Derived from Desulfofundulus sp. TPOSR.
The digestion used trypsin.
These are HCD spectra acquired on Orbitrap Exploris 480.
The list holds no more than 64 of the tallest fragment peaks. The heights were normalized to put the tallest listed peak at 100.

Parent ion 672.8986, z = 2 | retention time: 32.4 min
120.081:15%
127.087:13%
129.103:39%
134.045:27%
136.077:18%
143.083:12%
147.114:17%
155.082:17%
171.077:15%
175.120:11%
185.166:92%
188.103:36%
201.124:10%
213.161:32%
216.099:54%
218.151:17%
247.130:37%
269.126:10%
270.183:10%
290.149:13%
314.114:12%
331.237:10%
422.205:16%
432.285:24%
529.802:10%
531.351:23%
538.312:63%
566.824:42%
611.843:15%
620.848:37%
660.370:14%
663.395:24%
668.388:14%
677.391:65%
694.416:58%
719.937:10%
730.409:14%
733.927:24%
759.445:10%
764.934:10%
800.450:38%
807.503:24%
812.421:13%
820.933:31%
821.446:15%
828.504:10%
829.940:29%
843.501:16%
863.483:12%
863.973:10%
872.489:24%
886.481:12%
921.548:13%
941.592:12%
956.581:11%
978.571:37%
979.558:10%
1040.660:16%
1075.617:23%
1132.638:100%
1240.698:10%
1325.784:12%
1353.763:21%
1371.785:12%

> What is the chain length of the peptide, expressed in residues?
13 amino acid residues.

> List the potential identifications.
IVGPGNLYVTLAK
Estimated confidence: firm

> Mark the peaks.
147.114 [y1]; 218.151 [y2]; 331.237 [y3]; 432.285 [y4]; 531.351 [y5]; 694.416 [y6]; 807.503 [y7]; 921.548 [y8]; 978.571 [y9]; 1075.617 [y10]; 538.312 [y10++]; 1132.638 [y11]; 566.824 [y11++]; 213.161 [b2]; 270.183 [b3]; 129.103 [y1-H2O]; 201.124 [y2-NH3]; 677.391 [y6-NH3]; 529.802 [y10-NH3++]; 185.166 [a2]; 127.087 [int(GP-CO)]; 155.082 [int(GP)]; 269.126 [int(PGN)]; 136.077 [imm Y]

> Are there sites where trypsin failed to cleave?
None present.

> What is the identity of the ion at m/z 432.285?
It is y4 at m/z 432.285: the last 4 residues (TLAK), charge 1+.

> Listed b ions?
b2 and b3.